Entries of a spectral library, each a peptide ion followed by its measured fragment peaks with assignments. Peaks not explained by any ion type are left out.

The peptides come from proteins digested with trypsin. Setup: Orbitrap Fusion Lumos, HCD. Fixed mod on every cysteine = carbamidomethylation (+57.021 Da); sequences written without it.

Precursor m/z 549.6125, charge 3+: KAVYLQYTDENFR
120.080 [22.8] = immonium F, 136.076 [100.0] = immonium Y, 175.118 [19.2] = y1, 283.144 [13.1] = y4(2+), 299.209 [17.1] = b3, 462.270 [50.4] = b4,
543.613 [15.7] = prec-18(3+), 565.275 [39.7] = y4, 575.359 [51.9] = b5, 680.302 [88.0] = y5, 686.395 [11.8] = b6-17, 703.422 [61.6] = b6,
781.349 [94.1] = y6, 866.476 [18.3] = b7, 926.402 [18.9] = y7-18, 944.416 [99.8] = y7
Chance of being right: 0.99

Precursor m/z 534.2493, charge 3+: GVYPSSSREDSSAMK
129.103 [18.1] = a2, 130.087 [2.2] = y1-17, 136.076 [38.2] = immonium Y, 147.114 [5.5] = y1, 157.098 [4.1] = b2, 278.155 [3.5] = y2,
320.162 [2.8] = b3, 427.864 [20.9] = y12(3+), 482.219 [9.4] = y13(3+), 523.256 [3.6] = y5, 528.249 [2.0] = prec-18(3+), 549.250 [3.2] = y10(2+),
583.760 [1.3] = y11-18(2+), 584.254 [1.4] = y11-17(2+), 592.767 [14.9] = y11(2+), 632.289 [3.5] = y12-18(2+), 632.781 [3.4] = y12-17(2+), 641.293 [100.0] = y12(2+),
713.820 [2.6] = y13-18(2+), 714.311 [1.8] = y13-17(2+), 722.825 [40.3] = y13(2+), 1167.495 [2.9] = y11-17, 1184.522 [1.5] = y11
Chance of being right: 0.99

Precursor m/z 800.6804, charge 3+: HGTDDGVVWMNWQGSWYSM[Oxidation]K
136.076 [14.7] = immonium Y, 159.092 [60.1] = immonium W, 381.183 [21.3] = y3, 484.218 [13.5] = b9(2+), 544.245 [15.2] = y4, 682.283 [44.1] = b7,
699.797 [16.6] = b12(2+), 730.324 [11.5] = y5, 753.351 [13.4] = a8, 781.352 [100.0] = b8, 795.014 [19.9] = prec-17(3+), 817.361 [11.6] = y6,
874.379 [58.4] = y7, 967.434 [48.4] = b9, 1002.435 [25.5] = y8, 1098.470 [23.9] = b10, 1188.513 [18.9] = y9, 1212.515 [37.0] = b11,
1302.555 [20.8] = y10
Chance of being right: 0.99

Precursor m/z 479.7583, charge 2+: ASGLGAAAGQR
115.087 [2.0] = int(AA-28), 131.081 [3.4] = a2, 141.066 [2.1] = b2-18, 143.082 [1.7] = int(AA), 143.118 [8.4] = int(GL-28), 159.077 [5.0] = b2,
171.113 [4.4] = int(GL), 175.120 [5.2] = y1, 198.088 [21.1] = b3-18, 216.099 [5.7] = b3, 228.135 [2.1] = int(GLG), 242.150 [1.9] = int(LGA),
258.146 [2.4] = int(SGL), 301.188 [16.6] = a4, 328.161 [1.7] = int(AAGQ), 329.183 [7.7] = b4, 343.170 [2.5] = y3-17, 358.208 [4.3] = a5,
360.201 [8.6] = y3, 368.196 [2.9] = b5-18, 372.210 [1.8] = y8(2+), 386.206 [2.8] = b5, 431.237 [17.4] = y4, 439.231 [2.9] = b6-18,
470.754 [4.7] = prec-18(2+), 502.276 [26.4] = y5, 573.314 [18.0] = y6, 613.305 [2.8] = y7-17, 630.334 [100.0] = y7, 743.414 [12.2] = y8,
800.440 [17.4] = y9, 887.473 [2.1] = y10
Chance of being right: 0.99

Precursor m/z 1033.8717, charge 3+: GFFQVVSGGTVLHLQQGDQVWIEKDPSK
120.081 [14.9] = immonium F, 331.197 [14.9] = y3, 352.167 [13.7] = b3, 375.204 [5.7] = int(FQV), 480.224 [11.1] = b4, 551.296 [6.0] = y9(2+),
562.268 [7.1] = b5-17, 574.326 [5.2] = y5, 579.300 [23.1] = b5, 678.367 [12.1] = b6, 954.492 [9.5] = y16(2+), 1002.529 [10.2] = y8,
1011.028 [6.8] = y17(2+), 1111.084 [7.5] = y19(2+), 1139.610 [14.1] = y20(2+), 1168.115 [33.8] = y21(2+), 1203.122 [6.7] = y22-17(2+), 1211.636 [61.5] = y22(2+),
1212.606 [27.6] = y10-17, 1229.630 [5.2] = y10, 1261.162 [58.9] = y23(2+), 1261.660 [100.0] = y23(2+) M+1, 1310.693 [31.5] = y24(2+)
Chance of being right: 0.99